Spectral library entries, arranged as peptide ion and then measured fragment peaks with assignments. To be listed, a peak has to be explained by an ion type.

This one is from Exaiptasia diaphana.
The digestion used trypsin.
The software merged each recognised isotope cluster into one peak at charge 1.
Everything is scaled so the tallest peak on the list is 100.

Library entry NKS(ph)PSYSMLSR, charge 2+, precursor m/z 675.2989
175.1191 7 y1
225.1353 9 b2-H2O
226.1190 23 b2-NH3
243.1458 20 b2
262.1528 2 y2
312.1666 10 b3-H3PO4
506.2759 2 y4
593.3044 9 y5
756.3726 5 y6
843.3981 2 y7
922.4465 5 y8-H2O
923.4327 3 y8-NH3
940.4583 100 y8
1009.4791 64 y9-H3PO4
Confidence: 0.99

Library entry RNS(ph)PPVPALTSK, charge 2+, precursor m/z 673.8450
129.1025 1 y1-H2O
147.1123 2 y1
234.1449 2 y2
335.1930 2 y3
340.1722 21 b3-H3PO4
438.1501 3 b3
448.2785 2 y4
616.3638 6 y6
664.8418 3 prec-H2O²⁺
665.3336 3 prec-NH3²⁺
731.3245 6 b6
909.5405 26 y9
1346.6832 100 prec
Confidence: 0.99